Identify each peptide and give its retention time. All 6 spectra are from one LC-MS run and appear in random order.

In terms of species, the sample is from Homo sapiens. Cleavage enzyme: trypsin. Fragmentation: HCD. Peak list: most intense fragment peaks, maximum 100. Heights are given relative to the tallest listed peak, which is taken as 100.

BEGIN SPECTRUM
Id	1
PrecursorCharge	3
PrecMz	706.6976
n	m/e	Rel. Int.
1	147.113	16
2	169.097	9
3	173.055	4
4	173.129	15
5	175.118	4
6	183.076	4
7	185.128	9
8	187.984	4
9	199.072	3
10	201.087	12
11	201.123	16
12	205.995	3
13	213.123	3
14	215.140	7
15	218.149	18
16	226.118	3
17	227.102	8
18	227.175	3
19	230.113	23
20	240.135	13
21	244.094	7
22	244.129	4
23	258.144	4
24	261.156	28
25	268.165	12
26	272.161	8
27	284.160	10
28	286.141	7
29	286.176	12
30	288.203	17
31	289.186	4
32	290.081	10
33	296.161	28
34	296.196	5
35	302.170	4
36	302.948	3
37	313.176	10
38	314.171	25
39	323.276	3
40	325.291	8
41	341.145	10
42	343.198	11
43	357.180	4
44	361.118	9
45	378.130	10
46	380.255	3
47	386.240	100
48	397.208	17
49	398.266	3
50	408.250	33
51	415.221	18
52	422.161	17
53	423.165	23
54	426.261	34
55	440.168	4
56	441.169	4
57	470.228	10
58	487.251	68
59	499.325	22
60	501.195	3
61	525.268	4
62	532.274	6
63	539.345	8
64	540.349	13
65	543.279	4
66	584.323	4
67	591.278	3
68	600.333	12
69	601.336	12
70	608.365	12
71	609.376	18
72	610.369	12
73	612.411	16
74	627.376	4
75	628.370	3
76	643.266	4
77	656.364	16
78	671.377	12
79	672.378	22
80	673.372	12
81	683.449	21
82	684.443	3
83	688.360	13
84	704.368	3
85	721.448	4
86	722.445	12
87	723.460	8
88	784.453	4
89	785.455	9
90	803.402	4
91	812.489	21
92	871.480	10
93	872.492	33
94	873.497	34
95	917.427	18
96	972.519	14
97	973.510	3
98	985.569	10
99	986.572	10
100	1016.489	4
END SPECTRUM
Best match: [Acetyl]-ASITQLFDDLC[Carbamidomethyl]EALLPAAK
Conf.: 99%
Lower-ranked matches: none
Fragment matches: 147.11 y1, 218.15 y2, 289.19 y3, 386.24 y4, 499.33 y5, 612.41 y6, 683.45 y7, 812.49 y8, 972.52 y9, 201.09 b2, 314.17 b3, 415.22 b4, 543.28 b5, 656.36 b6, 201.12 y2-NH3, 272.16 y3-NH3, 183.08 b2-H2O, 296.16 b3-H2O, 397.21 b4-H2O, 525.27 b5-H2O, 286.18 a3, 628.37 a6, 240.14 internal PAA, 284.16 internal SIT-H2O, 302.17 internal SIT, 343.20 internal ITQ, 361.12 internal C[Carbamidomethyl]EA, 378.13 internal FDD
tR = 255.3 min

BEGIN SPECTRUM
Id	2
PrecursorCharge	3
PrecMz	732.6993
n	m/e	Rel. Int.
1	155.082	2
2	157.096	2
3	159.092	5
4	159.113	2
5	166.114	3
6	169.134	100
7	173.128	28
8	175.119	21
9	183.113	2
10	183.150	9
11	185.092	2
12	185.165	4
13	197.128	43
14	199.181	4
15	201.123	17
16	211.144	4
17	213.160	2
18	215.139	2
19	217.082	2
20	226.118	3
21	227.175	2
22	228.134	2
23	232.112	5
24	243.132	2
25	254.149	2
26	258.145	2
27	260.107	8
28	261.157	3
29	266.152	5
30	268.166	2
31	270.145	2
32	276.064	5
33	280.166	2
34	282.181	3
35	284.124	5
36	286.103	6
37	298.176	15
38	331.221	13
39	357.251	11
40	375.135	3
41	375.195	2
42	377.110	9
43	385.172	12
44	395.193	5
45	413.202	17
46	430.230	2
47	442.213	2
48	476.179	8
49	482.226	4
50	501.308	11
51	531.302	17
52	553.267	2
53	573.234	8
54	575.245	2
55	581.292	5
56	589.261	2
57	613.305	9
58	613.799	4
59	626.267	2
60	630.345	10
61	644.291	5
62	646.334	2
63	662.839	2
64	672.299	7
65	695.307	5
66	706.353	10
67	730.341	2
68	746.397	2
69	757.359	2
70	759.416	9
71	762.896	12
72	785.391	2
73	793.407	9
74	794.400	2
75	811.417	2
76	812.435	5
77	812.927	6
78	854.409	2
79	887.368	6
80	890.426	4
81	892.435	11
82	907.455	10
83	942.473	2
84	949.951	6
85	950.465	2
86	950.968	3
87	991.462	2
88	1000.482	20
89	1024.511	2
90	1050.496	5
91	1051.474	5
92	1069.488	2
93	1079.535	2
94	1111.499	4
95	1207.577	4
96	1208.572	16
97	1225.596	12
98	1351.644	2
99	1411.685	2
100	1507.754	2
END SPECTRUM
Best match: PVTDC[Carbamidomethyl]VISVPSFFTDAERR
Conf.: 99%
Lower-ranked matches: none
Fragment matches: 175.12 y1, 331.22 y2, 166.11 y2 2+, 531.30 y4, 266.15 y4 2+, 646.33 y5, 1225.60 y10, 613.31 y10 2+, 662.84 y11 2+, 1411.69 y12, 706.35 y12 2+, 762.90 y13 2+, 812.44 y14 2+, 892.44 y15 2+, 949.95 y16 2+, 1000.48 y17 2+, 197.13 b2, 298.18 b3, 413.20 b4, 573.23 b5, 672.30 b6, 785.39 b7, 730.34 y6-NH3, 1111.50 y9-NH3, 1207.58 y10-H2O, 1208.57 y10-NH3, 1507.75 y13-NH3, 991.46 y17-H2O 2+, 280.17 b3-H2O, 395.19 b4-H2O, 854.41 b8-H2O, 169.13 a2, 157.10 internal PS-CO, 173.13 internal VT-CO, 183.11 internal VT-H2O, 185.09 internal PS, 185.17 internal VI-CO, 201.12 internal VT, 213.16 internal VI, 217.08 internal TD, 232.11 internal C[Carbamidomethyl]V-CO, 260.11 internal C[Carbamidomethyl]V, 276.06 internal DC[Carbamidomethyl], 375.14 internal DC[Carbamidomethyl]V, 377.11 internal TDC[Carbamidomethyl], 476.18 internal VTDC[Carbamidomethyl], 695.31 internal PSFFTD
tR = 193.7 min

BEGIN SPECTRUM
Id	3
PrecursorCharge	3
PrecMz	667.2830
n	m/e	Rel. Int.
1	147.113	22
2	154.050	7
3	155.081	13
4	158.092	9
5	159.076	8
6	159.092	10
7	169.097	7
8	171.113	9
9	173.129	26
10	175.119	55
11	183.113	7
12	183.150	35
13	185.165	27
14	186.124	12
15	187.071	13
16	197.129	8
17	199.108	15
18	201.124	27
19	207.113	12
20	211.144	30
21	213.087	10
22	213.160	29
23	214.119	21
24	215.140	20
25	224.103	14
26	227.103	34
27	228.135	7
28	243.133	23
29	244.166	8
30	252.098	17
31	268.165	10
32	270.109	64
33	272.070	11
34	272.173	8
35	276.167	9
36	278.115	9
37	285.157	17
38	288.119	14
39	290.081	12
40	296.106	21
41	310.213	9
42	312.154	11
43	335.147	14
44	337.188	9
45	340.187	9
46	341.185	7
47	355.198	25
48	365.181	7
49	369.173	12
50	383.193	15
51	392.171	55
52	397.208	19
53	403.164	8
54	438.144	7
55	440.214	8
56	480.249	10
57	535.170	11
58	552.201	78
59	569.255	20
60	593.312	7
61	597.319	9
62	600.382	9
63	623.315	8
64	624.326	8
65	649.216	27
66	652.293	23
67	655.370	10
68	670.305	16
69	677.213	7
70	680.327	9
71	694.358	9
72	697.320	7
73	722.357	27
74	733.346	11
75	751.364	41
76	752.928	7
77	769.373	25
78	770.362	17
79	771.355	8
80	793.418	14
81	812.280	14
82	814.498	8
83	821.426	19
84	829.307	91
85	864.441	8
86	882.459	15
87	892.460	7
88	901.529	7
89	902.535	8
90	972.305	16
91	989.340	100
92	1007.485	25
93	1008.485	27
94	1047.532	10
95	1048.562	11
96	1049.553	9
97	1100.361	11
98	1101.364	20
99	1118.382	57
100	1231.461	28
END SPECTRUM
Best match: DGPLGETVLEC[Carbamidomethyl]YNC[Carbamidomethyl]GC[Carbamidomethyl]R
Conf.: 98%
Lower-ranked matches: none
Fragment matches: 175.12 y1, 335.15 y2, 392.17 y3, 552.20 y4, 829.31 y6, 989.34 y7, 1118.38 y8, 1231.46 y9, 270.11 b3, 383.19 b4, 440.21 b5, 569.26 b6, 670.31 b7, 769.37 b8, 882.46 b9, 158.09 y1-NH3, 535.17 y4-NH3, 649.22 y5-NH3, 812.28 y6-NH3, 972.31 y7-NH3, 1101.36 y8-NH3, 252.10 b3-H2O, 365.18 b4-H2O, 652.29 b7-H2O, 751.36 b8-H2O, 864.44 b9-H2O, 355.20 a4, 155.08 internal GP, 159.08 internal GE-CO, 171.11 internal LG, 173.13 internal TV-CO, 183.11 internal TV-H2O, 183.15 internal PL-CO, 185.17 internal VL-CO, 187.07 internal GE, 201.12 internal TV, 211.14 internal PL, 213.16 internal VL, 215.14 internal LE-CO, 243.13 internal LE, 268.17 internal GPL, 272.07 internal EC[Carbamidomethyl]-H2O, 278.12 internal YN, 288.12 internal GET, 290.08 internal EC[Carbamidomethyl], 397.21 internal PLGE, 403.16 internal LEC[Carbamidomethyl], 438.14 internal C[Carbamidomethyl]YN
tR = 141.3 min

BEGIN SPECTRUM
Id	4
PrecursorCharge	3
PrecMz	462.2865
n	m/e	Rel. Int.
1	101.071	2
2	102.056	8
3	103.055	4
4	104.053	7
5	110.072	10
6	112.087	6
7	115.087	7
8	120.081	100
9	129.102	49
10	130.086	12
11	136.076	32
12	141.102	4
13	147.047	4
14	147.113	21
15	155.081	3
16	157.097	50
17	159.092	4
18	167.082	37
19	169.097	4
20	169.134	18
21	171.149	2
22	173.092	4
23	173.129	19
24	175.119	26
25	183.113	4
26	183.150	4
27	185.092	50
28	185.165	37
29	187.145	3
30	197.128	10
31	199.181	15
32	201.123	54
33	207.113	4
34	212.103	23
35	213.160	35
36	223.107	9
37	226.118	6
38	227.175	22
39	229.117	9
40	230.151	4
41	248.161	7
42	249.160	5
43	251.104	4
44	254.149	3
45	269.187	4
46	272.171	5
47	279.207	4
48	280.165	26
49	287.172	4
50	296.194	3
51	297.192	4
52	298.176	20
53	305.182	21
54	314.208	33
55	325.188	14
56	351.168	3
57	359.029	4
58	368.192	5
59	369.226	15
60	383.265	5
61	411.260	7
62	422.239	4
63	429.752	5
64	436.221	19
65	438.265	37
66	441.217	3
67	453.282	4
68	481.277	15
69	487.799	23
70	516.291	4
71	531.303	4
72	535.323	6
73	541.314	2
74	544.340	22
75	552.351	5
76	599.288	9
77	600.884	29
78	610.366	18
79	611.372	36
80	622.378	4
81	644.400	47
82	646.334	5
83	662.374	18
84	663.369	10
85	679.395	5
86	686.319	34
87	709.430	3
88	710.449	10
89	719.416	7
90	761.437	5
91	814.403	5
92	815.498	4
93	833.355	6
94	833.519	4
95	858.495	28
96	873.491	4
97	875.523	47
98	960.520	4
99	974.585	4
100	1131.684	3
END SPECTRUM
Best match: PSLLVPVGPRPPR
Conf.: 99%
Lower-ranked matches: none
Fragment matches: 175.12 y1, 272.17 y2, 369.23 y3, 622.38 y5, 679.40 y6, 875.52 y8, 438.27 y8 2+, 974.59 y9, 487.80 y9 2+, 544.34 y10 2+, 600.88 y11 2+, 644.40 y12 2+, 185.09 b2, 298.18 b3, 411.26 b4, 662.37 y6-NH3, 761.44 y7-NH3, 858.50 y8-NH3, 429.75 y8-NH3 2+, 167.08 b2-H2O, 280.17 b3-H2O, 157.10 a2, 383.27 a4, 254.15 internal PVG, 296.19 internal VPV, 314.21 internal SLL, 112.09 imm. R-NH3
tR = 115.6 min

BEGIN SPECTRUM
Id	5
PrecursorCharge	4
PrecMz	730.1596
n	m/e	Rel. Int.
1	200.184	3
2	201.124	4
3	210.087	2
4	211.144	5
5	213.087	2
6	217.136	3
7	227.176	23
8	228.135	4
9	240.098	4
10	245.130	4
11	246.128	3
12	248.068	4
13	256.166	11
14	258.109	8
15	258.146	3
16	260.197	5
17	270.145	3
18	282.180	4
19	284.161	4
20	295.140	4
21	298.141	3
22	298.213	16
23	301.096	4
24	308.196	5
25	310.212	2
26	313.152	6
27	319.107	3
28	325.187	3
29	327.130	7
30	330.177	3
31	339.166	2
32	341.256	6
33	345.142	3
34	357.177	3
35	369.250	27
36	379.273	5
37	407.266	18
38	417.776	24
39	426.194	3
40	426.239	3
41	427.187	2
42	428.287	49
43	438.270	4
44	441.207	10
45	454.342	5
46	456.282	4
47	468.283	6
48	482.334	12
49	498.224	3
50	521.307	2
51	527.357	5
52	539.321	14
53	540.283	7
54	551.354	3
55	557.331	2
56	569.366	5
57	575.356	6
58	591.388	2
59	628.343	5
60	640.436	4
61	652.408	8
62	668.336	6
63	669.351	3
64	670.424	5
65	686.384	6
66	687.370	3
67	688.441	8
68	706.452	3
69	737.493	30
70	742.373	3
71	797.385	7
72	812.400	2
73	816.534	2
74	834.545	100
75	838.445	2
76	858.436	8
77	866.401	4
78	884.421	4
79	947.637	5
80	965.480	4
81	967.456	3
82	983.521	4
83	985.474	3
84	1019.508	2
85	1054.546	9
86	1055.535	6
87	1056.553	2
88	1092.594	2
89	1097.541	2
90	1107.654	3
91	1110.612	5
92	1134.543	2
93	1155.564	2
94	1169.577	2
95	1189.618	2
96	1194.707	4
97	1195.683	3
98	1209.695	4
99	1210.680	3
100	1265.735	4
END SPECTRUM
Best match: LIAALSTPSQQVQESVASC[Carbamidomethyl]LPPLVPAIK
Conf.: 99%
Lower-ranked matches: none
Fragment matches: 260.20 y2, 428.29 y4, 527.36 y5, 640.44 y6, 737.49 y7, 834.55 y8, 417.78 y8 2+, 947.64 y9, 1107.65 y10, 1194.71 y11, 1265.74 y12, 227.18 b2, 298.21 b3, 369.25 b4, 482.33 b5, 569.37 b6, 670.42 b7, 1110.61 b11, 1209.70 b12, 551.35 b6-H2O, 652.41 b7-H2O, 1092.59 b11-H2O, 341.26 a4, 454.34 a5, 201.12 internal LS, 211.14 internal LP, 228.14 internal QV, 240.10 internal QE-H2O, 248.07 internal SC[Carbamidomethyl], 256.17 internal IAA, 258.11 internal QE, 258.15 internal SVA, 282.18 internal PAI, 295.14 internal PSQ-H2O, 301.10 internal ASC[Carbamidomethyl]-H2O, 308.20 internal LPP, 310.21 internal PLV, 313.15 internal PSQ, 319.11 internal ASC[Carbamidomethyl], 327.13 internal QES-H2O, 339.17 internal VQE-H2O, 345.14 internal QES, 357.18 internal VQE, 407.27 internal PPLV, 441.21 internal PSQQ, 575.36 internal PPLVPA, 591.39 internal PLVPAI, 668.34 internal PSQQVQ
tR = 226.9 min

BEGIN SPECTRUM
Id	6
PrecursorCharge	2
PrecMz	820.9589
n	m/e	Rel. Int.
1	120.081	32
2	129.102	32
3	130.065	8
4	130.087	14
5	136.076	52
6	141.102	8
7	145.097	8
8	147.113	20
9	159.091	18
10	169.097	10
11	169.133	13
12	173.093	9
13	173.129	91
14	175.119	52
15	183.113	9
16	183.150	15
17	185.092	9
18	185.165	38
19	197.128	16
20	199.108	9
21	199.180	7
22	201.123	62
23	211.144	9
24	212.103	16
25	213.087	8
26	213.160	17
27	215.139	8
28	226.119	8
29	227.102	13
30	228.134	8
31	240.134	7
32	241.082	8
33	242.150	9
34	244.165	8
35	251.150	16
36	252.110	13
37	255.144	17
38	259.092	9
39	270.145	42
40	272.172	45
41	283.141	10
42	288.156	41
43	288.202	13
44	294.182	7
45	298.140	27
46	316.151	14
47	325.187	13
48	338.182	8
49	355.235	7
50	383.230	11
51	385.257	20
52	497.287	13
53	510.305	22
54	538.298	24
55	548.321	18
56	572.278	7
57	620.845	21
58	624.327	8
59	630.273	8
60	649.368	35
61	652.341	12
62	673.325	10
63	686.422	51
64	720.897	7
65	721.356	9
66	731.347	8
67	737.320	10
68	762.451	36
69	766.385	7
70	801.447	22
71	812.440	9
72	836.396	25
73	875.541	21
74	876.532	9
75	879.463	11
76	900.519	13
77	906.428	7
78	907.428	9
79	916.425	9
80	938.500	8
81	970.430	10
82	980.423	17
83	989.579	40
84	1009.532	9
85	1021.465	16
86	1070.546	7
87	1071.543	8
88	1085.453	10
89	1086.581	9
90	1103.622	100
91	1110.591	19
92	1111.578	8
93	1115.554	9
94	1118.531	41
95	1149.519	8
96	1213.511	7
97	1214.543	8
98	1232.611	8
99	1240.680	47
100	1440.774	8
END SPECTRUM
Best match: SLSLHNNLLTYLPR
Conf.: 99%
Lower-ranked matches: none
Fragment matches: 175.12 y1, 272.17 y2, 385.26 y3, 548.32 y4, 649.37 y5, 762.45 y6, 875.54 y7, 989.58 y8, 1103.62 y9, 1240.68 y10, 620.85 y10 2+, 720.90 y12 2+, 201.12 b2, 288.16 b3, 538.30 b5, 652.34 b6, 766.39 b7, 879.46 b8, 255.14 y2-NH3, 183.11 b2-H2O, 270.15 b3-H2O, 383.23 b4-H2O, 173.13 a2, 510.31 a5, 812.44 precursor-NH3 2+, 183.15 internal LP-CO, 197.13 internal LT-H2O, 211.14 internal LP, 215.14 internal LT, 228.13 internal NL, 251.15 internal LH, 252.11 internal HN, 338.18 internal SLH, 136.08 imm. Y
tR = 174.4 min